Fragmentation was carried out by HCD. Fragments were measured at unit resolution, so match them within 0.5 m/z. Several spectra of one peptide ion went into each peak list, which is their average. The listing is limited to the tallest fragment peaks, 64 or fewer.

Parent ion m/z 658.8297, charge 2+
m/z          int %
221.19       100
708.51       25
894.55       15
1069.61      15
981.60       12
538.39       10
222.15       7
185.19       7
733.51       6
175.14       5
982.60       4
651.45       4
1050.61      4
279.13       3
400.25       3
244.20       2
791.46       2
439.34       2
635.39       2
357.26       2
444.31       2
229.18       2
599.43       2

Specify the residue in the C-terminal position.
It is lysine (K).

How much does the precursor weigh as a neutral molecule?
1315.645 Da, from (m/z − 1.00728) × 2.

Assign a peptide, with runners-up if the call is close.
TFSSWGIDYLK
Posterior probability: 99%

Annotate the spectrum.
221.19 a2, 538.39 y4, 651.45 y5, 708.51 y6, 894.55 y7, 981.60 y8, 982.60 y8 M+1, 1050.61 y9-H2O

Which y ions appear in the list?
y4, y5, y6, y7 and y8.

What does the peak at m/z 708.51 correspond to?
That's y6 at m/z 708.51, in other words the last 6 residues (GIDYLK), charge 1+.